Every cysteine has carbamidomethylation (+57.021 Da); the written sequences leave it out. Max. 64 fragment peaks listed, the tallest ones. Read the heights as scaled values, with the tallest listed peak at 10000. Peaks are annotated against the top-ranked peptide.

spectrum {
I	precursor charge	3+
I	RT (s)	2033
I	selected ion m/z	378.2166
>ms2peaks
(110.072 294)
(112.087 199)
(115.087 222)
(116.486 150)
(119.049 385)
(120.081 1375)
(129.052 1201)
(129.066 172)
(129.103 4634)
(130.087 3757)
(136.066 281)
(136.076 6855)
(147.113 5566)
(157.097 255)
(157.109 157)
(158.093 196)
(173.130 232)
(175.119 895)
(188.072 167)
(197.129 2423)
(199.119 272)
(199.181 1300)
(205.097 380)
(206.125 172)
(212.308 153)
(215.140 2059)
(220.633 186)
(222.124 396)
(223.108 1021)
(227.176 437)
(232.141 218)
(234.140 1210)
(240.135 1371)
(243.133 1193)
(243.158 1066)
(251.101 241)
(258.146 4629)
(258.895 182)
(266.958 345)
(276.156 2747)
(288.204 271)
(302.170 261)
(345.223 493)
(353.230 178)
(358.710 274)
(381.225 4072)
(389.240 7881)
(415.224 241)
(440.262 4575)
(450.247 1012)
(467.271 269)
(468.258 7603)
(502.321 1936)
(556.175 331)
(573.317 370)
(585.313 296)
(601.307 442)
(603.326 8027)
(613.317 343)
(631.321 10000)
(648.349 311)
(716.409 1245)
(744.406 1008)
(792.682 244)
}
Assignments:
147.113 y1 +K
276.156 y2 +E
389.240 y3 +L
502.321 y4 +I
631.321 b5
744.406 b6 +I
129.103 y1-18
130.087 y1-17
258.146 y2-18
Assignment: (carb)-MELITILEK
Confidence: 0.65
Lower-ranked matches: none of these, 0.35
Neutral mass: 1131.628 Da

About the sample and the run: In terms of species, the sample is from Homo sapiens. The proteins had been digested by trypsin. Fragmentation was carried out by HCD.